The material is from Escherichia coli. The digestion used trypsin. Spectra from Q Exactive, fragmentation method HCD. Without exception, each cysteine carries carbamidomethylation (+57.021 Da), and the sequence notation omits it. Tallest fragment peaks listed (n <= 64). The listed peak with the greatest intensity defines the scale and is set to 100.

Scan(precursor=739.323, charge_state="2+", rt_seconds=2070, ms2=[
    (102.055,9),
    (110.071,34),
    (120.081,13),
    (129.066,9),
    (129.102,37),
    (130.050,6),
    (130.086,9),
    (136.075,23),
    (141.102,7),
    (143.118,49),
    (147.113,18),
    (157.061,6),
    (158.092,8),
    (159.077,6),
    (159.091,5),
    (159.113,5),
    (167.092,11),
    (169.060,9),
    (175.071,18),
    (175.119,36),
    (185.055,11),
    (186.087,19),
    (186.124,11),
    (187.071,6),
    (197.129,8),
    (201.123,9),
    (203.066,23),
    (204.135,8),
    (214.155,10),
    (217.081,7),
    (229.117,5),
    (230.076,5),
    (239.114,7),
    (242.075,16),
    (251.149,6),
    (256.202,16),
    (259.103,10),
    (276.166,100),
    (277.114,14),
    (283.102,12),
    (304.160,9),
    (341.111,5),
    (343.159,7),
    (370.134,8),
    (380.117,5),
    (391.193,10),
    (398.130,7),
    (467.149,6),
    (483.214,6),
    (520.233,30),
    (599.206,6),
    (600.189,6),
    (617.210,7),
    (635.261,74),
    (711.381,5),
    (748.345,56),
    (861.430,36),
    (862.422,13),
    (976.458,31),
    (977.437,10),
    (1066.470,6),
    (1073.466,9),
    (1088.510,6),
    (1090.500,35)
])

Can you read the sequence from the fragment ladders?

Given a precursor m/z of 739.323 and a charge of 2+, the neutral mass equals 1476.631 Da.

For the y series, read from the C-terminus and start from water plus a proton (19.018):
y1 175.119: +156.101 = R
y2 276.166: +101.047 = T
y3 391.193: +115.027 = D
y4 520.233: +129.040 = E
y5 635.261: +115.028 = D
y6 748.345: +113.084 = L/I
y7 861.430: +113.085 = L/I
y8 976.458: +115.028 = D
y9 1090.500: +114.042 = N
Going from the last y ion to the whole peptide (MH+): 387.14 = residues not identified by this step

b ladder, starting at 1.007 for a proton, read from the N-terminus:
b2 203.066: +202.059 = a gap (could be A + M, or D + S, in either order)
b? 617.210: +414.144 = residues not identified by this step

Joining the ladders at b 203.066 and y 1090.500: 185.08 = a gap (could be A + N, or G + Q, in either order)

What the steps support is [gap 202.059][gap 185.08]NDLLDEDTR; they leave the rest open. Leu and Ile weigh the same, so both are written L.

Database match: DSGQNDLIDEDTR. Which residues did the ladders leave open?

DS accounts for the 202.059 gap (calc. 202.059).
GQ accounts for the 185.08 gap (calc. 185.080).
Peptide mass: 1476.633 Da (calculated).

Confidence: very high, 99%
Marked peaks:
immonium E 102.055
y1-NH3+ 158.092
a2+ 175.071
y1+ 175.119
b2-H2O+ 185.055
internal GQ 186.087
internal DL-CO 201.123
b2+ 203.066
internal DT 217.081
internal DL 229.117
internal ND 230.076
b3-H2O+ 242.075
y2+ 276.166
internal NDL 343.159
b4-H2O+ 370.134
y3+ 391.193
y4+ 520.233
b6-H2O+ 599.206
b6-NH3+ 600.189
b6+ 617.210
y5+ 635.261
y6+ 748.345
y7+ 861.430
y8+ 976.458
y9-NH3+ 1073.466
y9+ 1090.500